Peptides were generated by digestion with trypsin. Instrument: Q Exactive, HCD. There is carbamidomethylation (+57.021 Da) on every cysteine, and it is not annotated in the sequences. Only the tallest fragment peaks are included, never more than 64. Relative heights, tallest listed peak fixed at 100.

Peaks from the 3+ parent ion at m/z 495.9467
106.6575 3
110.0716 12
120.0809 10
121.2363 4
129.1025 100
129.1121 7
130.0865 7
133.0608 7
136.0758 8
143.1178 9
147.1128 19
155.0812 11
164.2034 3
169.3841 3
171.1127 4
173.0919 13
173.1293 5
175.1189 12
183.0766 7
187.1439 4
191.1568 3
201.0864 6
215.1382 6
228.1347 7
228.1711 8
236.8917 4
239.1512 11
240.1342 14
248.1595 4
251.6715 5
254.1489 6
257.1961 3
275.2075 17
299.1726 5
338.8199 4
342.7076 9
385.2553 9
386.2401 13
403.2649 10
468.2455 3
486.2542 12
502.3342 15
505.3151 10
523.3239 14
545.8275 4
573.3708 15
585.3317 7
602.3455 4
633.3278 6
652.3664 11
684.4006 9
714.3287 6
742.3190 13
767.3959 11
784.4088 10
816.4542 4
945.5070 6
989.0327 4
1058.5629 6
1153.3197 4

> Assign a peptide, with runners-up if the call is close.
EAVKLEDQAVQKK
P(correct): 0.99
Other contenders: -

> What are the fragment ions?
| m/z | ion |
|---|---|
| 129.1025 | y1-H2O |
| 130.0865 | y1-NH3 |
| 147.1128 | y1 |
| 173.0919 | a2 |
| 183.0766 | b2-H2O |
| 201.0864 | b2 |
| 251.6715 | y4^2+ |
| 257.1961 | y2-H2O |
| 275.2075 | y2 |
| 299.1726 | int(QAV) |
| 342.7076 | y6-NH3^2+ |
| 385.2553 | y3-H2O |
| 386.2401 | y3-NH3 |
| 403.2649 | y3 |
| 486.2542 | int(KLED) |
| 502.3342 | y4 |
| 523.3239 | b5-H2O |
| 573.3708 | y5 |
| 585.3317 | y10-NH3^2+ |
| 652.3664 | b6-H2O |
| 684.4006 | y6-NH3 |
| 767.3959 | b7-H2O |
| 816.4542 | y7 |
| 945.5070 | y8 |

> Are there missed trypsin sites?
The sequence shows 2: after K4 and K12.